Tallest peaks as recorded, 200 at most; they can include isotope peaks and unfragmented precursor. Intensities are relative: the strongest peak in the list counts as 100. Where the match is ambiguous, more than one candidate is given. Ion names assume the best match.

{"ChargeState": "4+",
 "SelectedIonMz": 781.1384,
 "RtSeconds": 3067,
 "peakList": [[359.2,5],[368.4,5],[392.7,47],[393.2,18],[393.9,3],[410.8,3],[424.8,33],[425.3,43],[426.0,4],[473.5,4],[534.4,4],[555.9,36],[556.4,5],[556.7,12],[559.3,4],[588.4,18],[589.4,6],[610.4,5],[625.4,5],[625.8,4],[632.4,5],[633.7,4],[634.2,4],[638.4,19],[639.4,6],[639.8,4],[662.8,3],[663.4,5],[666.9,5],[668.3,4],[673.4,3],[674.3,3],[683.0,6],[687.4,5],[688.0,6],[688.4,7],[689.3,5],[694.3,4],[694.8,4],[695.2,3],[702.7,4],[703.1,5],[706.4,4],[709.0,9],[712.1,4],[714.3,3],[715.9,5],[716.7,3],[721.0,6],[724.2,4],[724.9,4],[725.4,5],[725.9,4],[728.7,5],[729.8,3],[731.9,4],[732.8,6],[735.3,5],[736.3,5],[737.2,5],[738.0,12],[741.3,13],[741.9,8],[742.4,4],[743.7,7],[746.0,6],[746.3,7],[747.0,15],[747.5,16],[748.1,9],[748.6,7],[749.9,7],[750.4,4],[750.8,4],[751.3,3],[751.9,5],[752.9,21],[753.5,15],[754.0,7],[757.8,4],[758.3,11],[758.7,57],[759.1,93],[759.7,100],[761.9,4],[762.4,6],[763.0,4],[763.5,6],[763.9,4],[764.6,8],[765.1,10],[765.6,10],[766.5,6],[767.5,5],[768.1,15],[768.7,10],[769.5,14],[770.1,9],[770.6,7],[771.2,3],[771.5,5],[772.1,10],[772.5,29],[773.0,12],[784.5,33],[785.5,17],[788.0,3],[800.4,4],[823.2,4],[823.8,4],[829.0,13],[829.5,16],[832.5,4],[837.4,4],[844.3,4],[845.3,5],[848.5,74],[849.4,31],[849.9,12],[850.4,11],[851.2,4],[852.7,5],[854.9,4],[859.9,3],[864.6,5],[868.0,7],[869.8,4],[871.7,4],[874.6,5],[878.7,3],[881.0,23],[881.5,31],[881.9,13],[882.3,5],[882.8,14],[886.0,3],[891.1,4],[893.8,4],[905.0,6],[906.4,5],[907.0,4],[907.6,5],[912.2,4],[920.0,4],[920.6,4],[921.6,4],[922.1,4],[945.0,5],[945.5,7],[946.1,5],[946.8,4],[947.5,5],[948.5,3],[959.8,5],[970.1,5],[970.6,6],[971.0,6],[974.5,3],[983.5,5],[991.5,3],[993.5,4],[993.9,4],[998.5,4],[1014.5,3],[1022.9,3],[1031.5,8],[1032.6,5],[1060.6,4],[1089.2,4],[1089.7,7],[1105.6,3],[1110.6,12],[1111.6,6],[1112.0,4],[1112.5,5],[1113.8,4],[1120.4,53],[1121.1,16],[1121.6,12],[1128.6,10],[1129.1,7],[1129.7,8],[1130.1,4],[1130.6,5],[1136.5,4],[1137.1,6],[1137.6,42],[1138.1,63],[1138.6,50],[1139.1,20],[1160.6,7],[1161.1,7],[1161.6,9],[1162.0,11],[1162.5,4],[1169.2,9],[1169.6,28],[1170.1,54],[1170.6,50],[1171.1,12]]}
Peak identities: 425.3 = y3 | 588.4 = y4 | 784.5 = y6 | 1137.6 = y19²⁺ | 759.1 = y19³⁺ | 638.4 = b6 | 848.5 = b8 | 424.8 = b8²⁺ | 945.5 = b9 | 1060.6 = b10 | 1120.4 = b20²⁺ | 1169.6 = b21²⁺ | 589.4 = y4 13C | 639.4 = b6 13C | 785.5 = y6 13C | 849.4 = b8 13C
Peptide call: GRPPTEPLPDGW(diox)IM(ox)TFHNSGVPVYLHR [55%] / GRPPTEPLP(ox)DGW(diox)IMTFHNSGVPVYLHR [15%] / GRPPTEPLPDGW(diox)IMTFH(ox)NSGVPVYLHR [10%] / anything else [20%]
The peaks do not settle the modification site.

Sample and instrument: Taxonomy: Homo sapiens. Recorded for this sample: material: DGCR8 protein gel band; genotype: control; extract: in-gel tryptic digest. For digestion, trypsin was used. Precursors were fragmented using CID; instrument: Orbitrap Fusion. Fragments were measured at unit resolution, so match them within 0.5 m/z.